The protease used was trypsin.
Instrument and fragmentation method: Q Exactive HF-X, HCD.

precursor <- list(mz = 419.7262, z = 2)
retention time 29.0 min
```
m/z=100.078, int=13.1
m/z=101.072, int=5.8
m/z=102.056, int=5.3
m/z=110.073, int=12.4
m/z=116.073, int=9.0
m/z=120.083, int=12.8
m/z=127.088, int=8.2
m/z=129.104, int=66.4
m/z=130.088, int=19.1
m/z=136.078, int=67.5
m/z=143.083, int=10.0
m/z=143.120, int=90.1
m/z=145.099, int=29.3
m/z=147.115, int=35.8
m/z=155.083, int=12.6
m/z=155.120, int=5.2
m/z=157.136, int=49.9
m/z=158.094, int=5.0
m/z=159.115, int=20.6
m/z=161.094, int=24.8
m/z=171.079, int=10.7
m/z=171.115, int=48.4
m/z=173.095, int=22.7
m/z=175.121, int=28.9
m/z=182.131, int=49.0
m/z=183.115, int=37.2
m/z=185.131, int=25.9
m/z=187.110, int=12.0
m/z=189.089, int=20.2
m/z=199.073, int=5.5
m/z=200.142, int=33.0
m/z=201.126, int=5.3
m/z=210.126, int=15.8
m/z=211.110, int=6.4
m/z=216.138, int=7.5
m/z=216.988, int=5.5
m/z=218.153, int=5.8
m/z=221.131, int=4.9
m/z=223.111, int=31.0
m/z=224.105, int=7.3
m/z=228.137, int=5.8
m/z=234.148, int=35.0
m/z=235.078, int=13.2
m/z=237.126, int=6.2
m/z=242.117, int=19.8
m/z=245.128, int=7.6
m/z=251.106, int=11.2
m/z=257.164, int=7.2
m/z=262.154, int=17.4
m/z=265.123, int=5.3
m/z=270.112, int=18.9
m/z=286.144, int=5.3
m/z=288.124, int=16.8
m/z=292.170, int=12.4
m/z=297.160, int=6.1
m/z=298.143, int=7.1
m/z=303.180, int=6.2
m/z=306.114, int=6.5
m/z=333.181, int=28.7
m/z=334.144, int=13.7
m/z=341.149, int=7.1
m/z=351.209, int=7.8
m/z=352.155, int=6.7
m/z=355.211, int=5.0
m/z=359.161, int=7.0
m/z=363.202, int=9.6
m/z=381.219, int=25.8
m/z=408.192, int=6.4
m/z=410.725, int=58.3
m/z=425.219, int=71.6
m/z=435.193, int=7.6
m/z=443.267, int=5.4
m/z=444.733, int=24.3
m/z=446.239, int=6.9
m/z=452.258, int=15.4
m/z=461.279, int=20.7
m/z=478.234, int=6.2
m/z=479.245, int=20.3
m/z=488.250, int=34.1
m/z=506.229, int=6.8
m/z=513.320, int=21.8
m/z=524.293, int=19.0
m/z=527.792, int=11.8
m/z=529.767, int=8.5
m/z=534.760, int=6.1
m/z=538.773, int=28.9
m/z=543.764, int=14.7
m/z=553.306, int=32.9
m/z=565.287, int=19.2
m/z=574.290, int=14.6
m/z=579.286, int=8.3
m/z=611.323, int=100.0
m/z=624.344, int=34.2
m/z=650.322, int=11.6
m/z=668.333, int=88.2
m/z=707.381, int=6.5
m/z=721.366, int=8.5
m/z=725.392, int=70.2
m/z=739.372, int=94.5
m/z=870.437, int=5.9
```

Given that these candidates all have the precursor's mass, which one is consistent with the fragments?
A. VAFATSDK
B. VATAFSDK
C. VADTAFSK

Choice C, VADTAFSK. Ion types: b and y; matched: 4 for A, 4 for B and 9 for C.

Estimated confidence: confident, 99%
Explained peaks:
120.083: Imm-F
129.104: y1-H2O
130.088: y1-NH3
143.120: a2
147.115: y1
171.115: b2
216.138: y2-H2O
234.148: y2
270.112: internal-ADT-H2O
286.144: b3
288.124: internal-ADT
359.161: internal-ADTA
381.219: y3
435.193: internal-DTAF
452.258: y4
553.306: y5
650.322: y6-H2O
668.333: y6
721.366: y7-H2O
739.372: y7